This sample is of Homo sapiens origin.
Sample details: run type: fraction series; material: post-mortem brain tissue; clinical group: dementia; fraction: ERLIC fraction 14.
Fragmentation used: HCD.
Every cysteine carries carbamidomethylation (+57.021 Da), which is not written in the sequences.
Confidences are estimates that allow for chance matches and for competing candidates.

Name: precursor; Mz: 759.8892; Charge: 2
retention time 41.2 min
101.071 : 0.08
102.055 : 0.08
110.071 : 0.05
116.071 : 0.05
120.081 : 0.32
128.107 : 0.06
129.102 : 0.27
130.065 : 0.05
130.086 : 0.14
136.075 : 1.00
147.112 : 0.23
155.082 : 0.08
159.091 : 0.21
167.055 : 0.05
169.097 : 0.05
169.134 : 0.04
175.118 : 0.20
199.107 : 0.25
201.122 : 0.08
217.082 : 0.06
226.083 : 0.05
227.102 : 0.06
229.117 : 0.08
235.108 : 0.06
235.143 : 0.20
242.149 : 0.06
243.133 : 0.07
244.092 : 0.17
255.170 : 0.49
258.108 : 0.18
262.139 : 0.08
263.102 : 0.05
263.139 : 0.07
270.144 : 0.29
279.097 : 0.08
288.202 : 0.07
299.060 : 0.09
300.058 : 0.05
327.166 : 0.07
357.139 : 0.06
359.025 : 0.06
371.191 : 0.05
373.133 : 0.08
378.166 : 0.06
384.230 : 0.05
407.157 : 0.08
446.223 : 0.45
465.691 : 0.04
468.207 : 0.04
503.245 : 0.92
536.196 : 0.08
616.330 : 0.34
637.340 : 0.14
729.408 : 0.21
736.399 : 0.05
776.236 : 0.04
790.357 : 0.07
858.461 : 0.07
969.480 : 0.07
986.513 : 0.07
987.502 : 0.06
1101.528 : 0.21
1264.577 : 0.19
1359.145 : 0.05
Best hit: [Acetyl]-LVYDQELLGPSDK
Reliability: 99%
Mods: acetylation on the N-terminus
Formula: C68H107N15O24
Theoretical neutral mass: 1517.7613 Da
Error: +1.6 ppm
Intensity explained: 64%
Observed mass: 1517.764 Da
Peak annotations: Q immonium at 101.071, E immonium at 102.055, a1 at 128.107, y1-18 at 129.102, y1-17 at 130.086, Y immonium at 136.075, y1 at 147.112, int GP at 155.082, int VY-28 at 235.143, int EL at 243.133, int DQ at 244.092, b2 at 255.170, int QE at 258.108, y2 at 262.139, int VY at 263.139, int YD at 279.097, int GPSD at 357.139, int QEL at 371.191, int DQE at 373.133, int VYD at 378.166, int YDQ at 407.157, y4 at 446.223, y5 at 503.245, int YDQE at 536.196, y6 at 616.330, y7 at 729.408, b6 at 790.357, y8 at 858.461, y9-17 at 969.480, y9 at 986.513